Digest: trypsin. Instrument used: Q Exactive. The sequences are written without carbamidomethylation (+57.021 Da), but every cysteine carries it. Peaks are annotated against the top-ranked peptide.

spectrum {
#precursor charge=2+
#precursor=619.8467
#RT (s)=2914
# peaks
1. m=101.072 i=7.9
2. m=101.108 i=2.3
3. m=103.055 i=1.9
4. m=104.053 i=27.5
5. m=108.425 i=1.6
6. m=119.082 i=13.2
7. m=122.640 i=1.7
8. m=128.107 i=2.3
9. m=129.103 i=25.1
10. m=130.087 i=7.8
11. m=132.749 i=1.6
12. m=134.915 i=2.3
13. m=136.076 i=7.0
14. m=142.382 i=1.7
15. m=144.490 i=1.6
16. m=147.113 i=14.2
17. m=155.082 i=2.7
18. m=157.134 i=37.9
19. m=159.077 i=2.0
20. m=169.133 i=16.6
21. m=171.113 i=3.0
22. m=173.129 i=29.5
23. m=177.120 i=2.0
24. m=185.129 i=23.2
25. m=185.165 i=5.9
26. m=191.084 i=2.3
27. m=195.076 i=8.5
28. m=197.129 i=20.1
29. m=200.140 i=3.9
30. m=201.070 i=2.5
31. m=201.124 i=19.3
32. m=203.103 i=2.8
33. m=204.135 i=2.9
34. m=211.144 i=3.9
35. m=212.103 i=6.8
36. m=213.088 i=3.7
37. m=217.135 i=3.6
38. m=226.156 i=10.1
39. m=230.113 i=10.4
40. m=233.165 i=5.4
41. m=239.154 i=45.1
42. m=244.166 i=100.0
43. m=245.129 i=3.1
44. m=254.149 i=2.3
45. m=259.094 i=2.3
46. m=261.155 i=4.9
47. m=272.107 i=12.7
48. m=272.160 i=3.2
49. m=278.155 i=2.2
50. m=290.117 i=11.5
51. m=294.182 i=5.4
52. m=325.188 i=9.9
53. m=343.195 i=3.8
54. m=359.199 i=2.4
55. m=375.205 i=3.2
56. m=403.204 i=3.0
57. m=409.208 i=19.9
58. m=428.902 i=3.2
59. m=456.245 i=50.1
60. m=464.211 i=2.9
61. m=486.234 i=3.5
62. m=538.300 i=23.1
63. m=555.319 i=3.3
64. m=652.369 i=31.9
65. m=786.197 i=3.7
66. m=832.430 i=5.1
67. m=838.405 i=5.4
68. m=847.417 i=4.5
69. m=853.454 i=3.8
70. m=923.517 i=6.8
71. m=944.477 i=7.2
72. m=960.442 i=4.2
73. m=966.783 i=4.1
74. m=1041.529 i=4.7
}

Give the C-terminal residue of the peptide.
Lysine (K).

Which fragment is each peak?
147.11 → y_1
244.17 → y_2
359.20 → y_3
456.25 → y_4
555.32 → y_5
652.37 → y_6
923.52 → y_9
185.13 → b_2
403.20 → b_4
129.10 → y_1-H2O
130.09 → y_1-NH3
226.16 → y_2-H2O
157.13 → a_2
375.21 → a_4
159.08 → int SA
169.13 → int PV-CO
197.13 → int PV
211.14 → int IP
213.09 → int PD
254.15 → int SAI-H2O
272.11 → int MSA-H2O
272.16 → int SAI
290.12 → int MSA
294.18 → int PVP
409.21 → int PVPD
101.11 → imm. K
104.05 → imm. M

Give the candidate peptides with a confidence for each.
ALMSAIPVPDPK, 99%

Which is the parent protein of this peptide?
Oligopeptide ABC transporter ATPase (ykfD, S5ZPN4, Treponema pedis), residues 251 to 262.

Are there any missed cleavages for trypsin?
No missed sites.

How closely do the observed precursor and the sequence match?
m/z (calc) = 619.8443; error = +3.9 ppm.

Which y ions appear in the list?
y1, y2, y3, y4, y5, y6 and y9.